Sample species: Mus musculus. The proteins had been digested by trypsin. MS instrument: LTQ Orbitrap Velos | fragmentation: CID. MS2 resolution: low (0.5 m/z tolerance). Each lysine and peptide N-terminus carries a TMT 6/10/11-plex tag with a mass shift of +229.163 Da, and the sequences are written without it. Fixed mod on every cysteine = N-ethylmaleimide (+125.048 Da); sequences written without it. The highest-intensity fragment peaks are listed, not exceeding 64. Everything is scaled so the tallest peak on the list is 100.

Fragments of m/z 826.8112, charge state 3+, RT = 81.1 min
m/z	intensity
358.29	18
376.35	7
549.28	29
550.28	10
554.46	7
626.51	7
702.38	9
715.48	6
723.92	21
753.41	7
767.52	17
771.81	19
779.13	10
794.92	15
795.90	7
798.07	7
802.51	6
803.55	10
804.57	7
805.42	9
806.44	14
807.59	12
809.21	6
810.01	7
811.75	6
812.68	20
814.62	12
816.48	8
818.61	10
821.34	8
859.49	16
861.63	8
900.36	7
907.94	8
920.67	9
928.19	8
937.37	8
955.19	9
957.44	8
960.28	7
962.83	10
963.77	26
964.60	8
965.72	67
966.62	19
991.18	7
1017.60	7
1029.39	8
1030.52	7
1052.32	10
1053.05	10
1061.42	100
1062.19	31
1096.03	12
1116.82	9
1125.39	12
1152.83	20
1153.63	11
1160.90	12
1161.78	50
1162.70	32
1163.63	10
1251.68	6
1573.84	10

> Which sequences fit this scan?
- QPVFISQVVTEKDFLNR - 99%

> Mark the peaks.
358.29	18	b1
376.35	7	?
549.28	29	y4
550.28	10	y4 isotope
554.46	7	b3
626.51	7	y8^2+
702.38	9	?
715.48	6	?
723.92	21	?
753.41	7	?
767.52	17	?
771.81	19	?
779.13	10	?
794.92	15	?
795.90	7	?
798.07	7	?
802.51	6	?
803.55	10	?
804.57	7	?
805.42	9	?
806.44	14	?
807.59	12	?
809.21	6	?
810.01	7	?
811.75	6	?
812.68	20	?
814.62	12	b5
816.48	8	?
818.61	10	?
821.34	8	?
859.49	16	?
861.63	8	?
900.36	7	?
907.94	8	b12^2+
920.67	9	?
928.19	8	?
937.37	8	?
955.19	9	?
957.44	8	?
960.28	7	?
962.83	10	?
963.77	26	?
964.60	8	?
965.72	67	b13^2+
966.62	19	?
991.18	7	?
1017.60	7	?
1029.39	8	?
1030.52	7	?
1052.32	10	y16-18^2+
1053.05	10	?
1061.42	100	y16^2+
1062.19	31	?
1096.03	12	b15^2+
1116.82	9	?
1125.39	12	?
1152.83	20	b16^2+
1153.63	11	?
1160.90	12	?
1161.78	50	?
1162.70	32	?
1163.63	10	?
1251.68	6	y8
1573.84	10	?

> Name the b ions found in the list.
b1, b3, b5, b12, b13, b15 and b16.